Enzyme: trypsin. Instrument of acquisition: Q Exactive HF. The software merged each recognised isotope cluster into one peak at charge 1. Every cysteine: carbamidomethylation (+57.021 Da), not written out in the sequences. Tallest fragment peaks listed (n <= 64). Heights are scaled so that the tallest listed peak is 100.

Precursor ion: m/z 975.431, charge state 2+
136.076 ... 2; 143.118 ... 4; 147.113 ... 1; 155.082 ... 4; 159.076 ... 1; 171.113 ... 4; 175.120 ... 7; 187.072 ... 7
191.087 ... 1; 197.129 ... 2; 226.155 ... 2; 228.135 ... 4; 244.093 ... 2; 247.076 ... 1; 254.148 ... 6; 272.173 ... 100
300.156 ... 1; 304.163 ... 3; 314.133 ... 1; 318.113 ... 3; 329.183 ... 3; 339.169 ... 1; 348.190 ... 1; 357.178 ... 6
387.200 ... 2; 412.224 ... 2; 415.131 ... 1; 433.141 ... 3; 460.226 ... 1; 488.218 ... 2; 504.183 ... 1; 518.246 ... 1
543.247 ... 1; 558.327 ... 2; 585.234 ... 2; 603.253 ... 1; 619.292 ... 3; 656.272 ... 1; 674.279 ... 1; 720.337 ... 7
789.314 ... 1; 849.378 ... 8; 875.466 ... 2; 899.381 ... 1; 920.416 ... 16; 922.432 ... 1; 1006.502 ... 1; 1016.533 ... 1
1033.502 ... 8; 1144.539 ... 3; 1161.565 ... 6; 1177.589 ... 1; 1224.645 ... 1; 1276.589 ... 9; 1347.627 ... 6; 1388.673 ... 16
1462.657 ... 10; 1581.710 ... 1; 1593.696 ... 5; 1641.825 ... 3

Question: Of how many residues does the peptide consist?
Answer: 18 residues long.

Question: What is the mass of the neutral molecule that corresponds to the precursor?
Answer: It is 1948.847 Da, since (m/z − 1.00728) × 2 gives that value.

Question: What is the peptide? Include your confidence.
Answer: {"GLGEMDADQLAETTMDPR": "99%"}

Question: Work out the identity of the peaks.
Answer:
ion	m/z
a2	143.12
internal GE-CO	159.08
b2	171.11
y1	175.12
internal GE	187.07
b3	228.14
internal DQ	244.09
internal MD	247.08
y2	272.17
internal LGE	300.16
internal GEM	318.11
a4	329.18
b4-H2O	339.17
b4	357.18
y3	387.20
internal GEMD	433.14
a5	460.23
b5	488.22
y4	518.25
b6-H2O	585.23
b6	603.25
y5	619.29
b7-H2O	656.27
b7	674.28
y6	720.34
b8	789.31
y7	849.38
y8	920.42
y9	1033.50
y10-NH3	1144.54
y10	1161.57
y11	1276.59
y12	1347.63
y13	1462.66
y14	1593.70